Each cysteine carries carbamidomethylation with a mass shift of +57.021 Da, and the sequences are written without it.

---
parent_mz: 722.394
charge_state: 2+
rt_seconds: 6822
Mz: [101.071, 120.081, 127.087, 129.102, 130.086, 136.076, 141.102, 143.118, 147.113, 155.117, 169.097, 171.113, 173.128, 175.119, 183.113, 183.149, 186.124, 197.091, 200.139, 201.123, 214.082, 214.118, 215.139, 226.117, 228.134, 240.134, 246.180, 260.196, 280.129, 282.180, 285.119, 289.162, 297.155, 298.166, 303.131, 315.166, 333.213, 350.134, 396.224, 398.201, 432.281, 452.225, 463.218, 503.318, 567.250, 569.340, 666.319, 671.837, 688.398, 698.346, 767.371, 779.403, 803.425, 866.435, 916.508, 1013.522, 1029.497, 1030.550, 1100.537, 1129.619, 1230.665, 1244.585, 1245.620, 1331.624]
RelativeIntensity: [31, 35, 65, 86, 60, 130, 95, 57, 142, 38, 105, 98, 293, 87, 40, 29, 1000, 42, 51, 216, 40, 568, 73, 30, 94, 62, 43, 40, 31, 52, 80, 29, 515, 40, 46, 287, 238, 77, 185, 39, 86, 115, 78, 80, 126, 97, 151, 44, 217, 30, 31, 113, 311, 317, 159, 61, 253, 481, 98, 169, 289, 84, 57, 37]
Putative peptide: NVTVNLDGQAVSVK
P(correct): 99%
Close rivals: -
Monoisotopic mass: 1442.7729 Da
Backbone bonds with an ion: 11 of 13
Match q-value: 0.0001
Fragment annotation: 147.113 (y1) | 246.180 (y2) | 333.213 (y3) | 432.281 (y4) | 503.318 (y5) | 688.398 (y7) | 803.425 (y8) | 916.508 (y9) | 1030.550 (y10) | 1129.619 (y11) | 1230.665 (y12) | 214.118 (b2) | 315.166 (b3) | 129.102 (y1-H2O) | 130.086 (y1-NH3) | 1013.522 (y10-NH3) | 197.091 (b2-NH3) | 297.155 (b3-H2O) | 396.224 (b4-H2O) | 186.124 (a2) | 143.118 (internal-AV-CO) | 171.113 (internal-AV) | 200.139 (internal-NL-CO) | 228.134 (internal-NL) | 101.071 (imm Q)
Looks chimeric with: LSGSAYSLVDYNR, charge 2, m/z 722.86; its peaks: 175.119 (y1) | 201.123 (b2) | 289.162 (y2) | 452.225 (y3) | 567.250 (y4) | 666.319 (y5) | 779.403 (y6) | 866.435 (y7) | 1029.497 (y8) | 1100.537 (y9) | 1244.585 (y11) | 1331.624 (y12)

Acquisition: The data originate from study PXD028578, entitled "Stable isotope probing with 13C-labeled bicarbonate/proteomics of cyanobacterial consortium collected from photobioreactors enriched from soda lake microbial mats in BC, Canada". The peptides come from proteins digested with trypsin. Spectra were acquired by HCD fragmentation; the instrument was Q Exactive.